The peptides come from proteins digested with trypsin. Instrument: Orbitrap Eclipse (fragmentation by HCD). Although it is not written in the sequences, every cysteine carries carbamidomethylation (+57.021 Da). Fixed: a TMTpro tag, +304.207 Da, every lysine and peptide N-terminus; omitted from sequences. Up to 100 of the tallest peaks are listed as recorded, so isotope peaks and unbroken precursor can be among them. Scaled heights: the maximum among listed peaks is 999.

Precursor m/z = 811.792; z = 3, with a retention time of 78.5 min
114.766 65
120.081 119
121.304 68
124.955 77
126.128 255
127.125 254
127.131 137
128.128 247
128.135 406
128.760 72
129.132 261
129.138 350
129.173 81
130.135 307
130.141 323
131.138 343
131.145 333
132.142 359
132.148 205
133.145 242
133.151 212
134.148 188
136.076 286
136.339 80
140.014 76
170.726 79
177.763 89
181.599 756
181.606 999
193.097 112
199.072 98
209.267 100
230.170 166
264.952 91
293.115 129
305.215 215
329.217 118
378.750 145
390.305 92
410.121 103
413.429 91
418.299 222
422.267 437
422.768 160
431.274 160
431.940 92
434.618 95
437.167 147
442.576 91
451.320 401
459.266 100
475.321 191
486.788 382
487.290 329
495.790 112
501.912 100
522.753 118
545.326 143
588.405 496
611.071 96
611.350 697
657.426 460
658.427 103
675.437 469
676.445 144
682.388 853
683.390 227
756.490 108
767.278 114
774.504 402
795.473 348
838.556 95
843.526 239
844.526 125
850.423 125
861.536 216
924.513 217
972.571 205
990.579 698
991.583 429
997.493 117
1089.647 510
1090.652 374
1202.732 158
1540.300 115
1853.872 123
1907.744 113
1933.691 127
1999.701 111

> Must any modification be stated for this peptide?
None.

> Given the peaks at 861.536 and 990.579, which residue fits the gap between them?
They sit 129.043 apart, and that matches glutamate (E) (residue mass 129.043).

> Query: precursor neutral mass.
That works out to 2432.354 Da: (m/z − 1.00728) × 3.

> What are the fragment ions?
  451.320 y1
  611.350 y2
  682.388 y3
  795.473 y4
  924.513 y5
  418.299 b1
  475.321 b2
  588.405 b3
  675.437 b4
  774.504 b5
  861.536 b6
  990.579 b7
  1089.647 b8
  1202.732 b9
  657.426 b4-H2O
  756.490 b5-H2O
  843.526 b6-H2O
  972.571 b7-H2O
  390.305 a1
  293.115 internal YE
  437.167 internal SGYE
  136.076 Imm-Y
  305.215 cleaved tag
  126.128 reporter ion
  127.125 reporter ion
  127.131 reporter ion
  128.128 reporter ion
  128.135 reporter ion
  129.132 reporter ion
  129.138 reporter ion
  130.135 reporter ion
  130.141 reporter ion
  131.138 reporter ion
  131.145 reporter ion
  132.142 reporter ion
  132.148 reporter ion
  133.145 reporter ion
  133.151 reporter ion
  134.148 reporter ion
  658.427 b4-H2O isotope
  676.445 b4 isotope
  683.390 y3 isotope
  844.526 b6-H2O isotope
  991.583 b7 isotope
  1090.652 b8 isotope

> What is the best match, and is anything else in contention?
IGLSVSEVISGYEIACK
P(correct): 0.99

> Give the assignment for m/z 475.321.
The ion b2 gives the peak at m/z 475.321; it corresponds to the first 2 residues (IG), charge 1+.